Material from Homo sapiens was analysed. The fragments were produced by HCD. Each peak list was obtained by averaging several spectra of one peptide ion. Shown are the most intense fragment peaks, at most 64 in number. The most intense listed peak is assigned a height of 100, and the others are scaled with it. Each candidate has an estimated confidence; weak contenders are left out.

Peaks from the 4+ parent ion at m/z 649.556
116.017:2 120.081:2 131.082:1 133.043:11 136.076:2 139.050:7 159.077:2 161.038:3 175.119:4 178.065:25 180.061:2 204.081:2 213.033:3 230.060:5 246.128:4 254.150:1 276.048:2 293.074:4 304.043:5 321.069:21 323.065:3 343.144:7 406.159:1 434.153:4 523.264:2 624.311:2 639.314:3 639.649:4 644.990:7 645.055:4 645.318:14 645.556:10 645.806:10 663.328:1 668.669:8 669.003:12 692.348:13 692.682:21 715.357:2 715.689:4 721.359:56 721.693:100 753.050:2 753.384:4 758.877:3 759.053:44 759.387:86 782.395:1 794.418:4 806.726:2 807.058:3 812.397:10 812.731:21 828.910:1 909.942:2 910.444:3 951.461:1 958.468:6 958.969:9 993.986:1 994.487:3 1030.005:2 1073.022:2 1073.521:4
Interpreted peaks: y1+ +R (175.119) | y5+ (523.264) | y6+ +T (624.311) | y8+ +GL (794.418) | y14++ (758.877) | y17+++ +PYR (644.990) | y18+++ +A (668.669) | y19+++ +A (692.348) | y20+++ +S (721.359) | y21+++ +I (759.053) | y22+++ +C[Carbamidomethyl] (812.397) | b2+ +C[Carbamidomethyl]C[Carbamidomethyl] (321.069) | b3+ +I (434.153) | y16-NH3++ (909.942) | y17-NH3++ (958.468) | y18-NH3++ (993.986) | y20-NH3++ (1073.022) | a1+ (133.043) | a2+ (293.074) | a3+ (406.159) | p-H2O++++ (645.055) | imm F (120.081) | imm Y (136.076) | y17+++ iso1 (645.318) | y18+++ iso1 (669.003) | y19+++ iso1 (692.682) | y20+++ iso1 (721.693) | y21+++ iso1 (759.387) | y22+++ iso1 (812.731) | y16-NH3++ iso1 (910.444) | y17-NH3++ iso1 (958.969) | y18-NH3++ iso1 (994.487) | y20-NH3++ iso1 (1073.521)
Plausible peptides:
#1 C[Carbamidomethyl]C[Carbamidomethyl]ISAAPYRGVSC[Carbamidomethyl]YRGLTGFGSR (very strong)
PTMs: carbamidomethylation on C1, carbamidomethylation on C2 and carbamidomethylation on C13; Calculated monoisotopic mass: 2594.1941 Da; Explained intensity: 80%; Bonds covered: 11 of 22; Source protein: Keratin, type II cuticular Hb5 (KRT85, P78386); Protein positions: 32-54; Order taken from the database: P7-R9, G10-R15, G16-L17, G19-S22